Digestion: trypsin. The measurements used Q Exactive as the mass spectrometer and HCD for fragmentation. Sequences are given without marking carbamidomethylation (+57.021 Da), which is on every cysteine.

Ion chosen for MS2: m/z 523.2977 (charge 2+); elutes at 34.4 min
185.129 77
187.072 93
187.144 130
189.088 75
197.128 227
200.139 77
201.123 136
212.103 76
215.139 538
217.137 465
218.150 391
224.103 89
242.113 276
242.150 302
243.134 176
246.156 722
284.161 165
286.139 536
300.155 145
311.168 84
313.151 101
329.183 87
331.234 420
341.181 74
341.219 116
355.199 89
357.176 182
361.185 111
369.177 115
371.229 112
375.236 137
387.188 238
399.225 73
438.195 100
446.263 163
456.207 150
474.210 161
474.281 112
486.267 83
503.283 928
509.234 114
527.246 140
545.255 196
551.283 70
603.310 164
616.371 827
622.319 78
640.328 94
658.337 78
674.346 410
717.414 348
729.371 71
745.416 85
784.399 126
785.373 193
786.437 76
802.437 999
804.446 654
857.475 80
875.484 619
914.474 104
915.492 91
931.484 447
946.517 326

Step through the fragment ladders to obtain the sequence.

The uncharged mass of the precursor at m/z 523.2977 (2+) is 1044.581 Da.

The y series goes from the C-terminus, and its starting value is water plus a proton (19.018):
y2 218.150: +199.132 = a gap that may be A + K (this step gives no order)
y3 331.234: +113.084 = L/I
y4 446.263: +115.029 = D
y5 503.283: +57.020 = G
y6 616.371: +113.088 = L/I
y7 717.414: +101.043 = T
y8 804.446: +87.032 = S
y9 875.484: +71.038 = A
y10 946.517: +71.033 = A
Last y ion to whole peptide (MH+): 99.07 = V

Starting from a proton (1.007), the b series reads from the N-terminus:
b? 242.150: +241.143 = a gap that may be L/I + Q (this step gives no order)
b? 329.183: +87.033 = S

That gives VAASTLGDL{199.132}; these steps do not settle the rest. Read L as L or I.

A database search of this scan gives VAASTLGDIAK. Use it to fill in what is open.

199.132 = AK (calculated 199.132)
The peptide's calculated mass is 1044.582 Da.

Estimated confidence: 0.99
Matched peaks:
| m/z | ion |
|---|---|
| 503.283 | y5 |
| 616.371 | y6 |
| 804.446 | y8 |
| 875.484 | y9 |
| 286.139 | int. LGD |
| 331.234 | y3 |
| 218.150 | y2 |
| 717.414 | y7 |
| 946.517 | y10 |
| 242.150 | b3 |
| 387.188 | int. TLGD |
| 357.176 | int. GDIA |
| 446.263 | y4 |
| 300.155 | int. DIA |
| 201.123 | y2-NH3 |
| 329.183 | b4 |
| 311.168 | b4-H2O |
| 857.475 | y9-H2O |
| 200.139 | y2-H2O |
| 786.437 | y8-H2O |
| 399.225 | int. LGDI |
Further peaks fit a co-eluting peptide: MLQAELDAR [z=2] - y2 246.156, y3 361.185, y5 603.310, y6 674.346, y8 915.492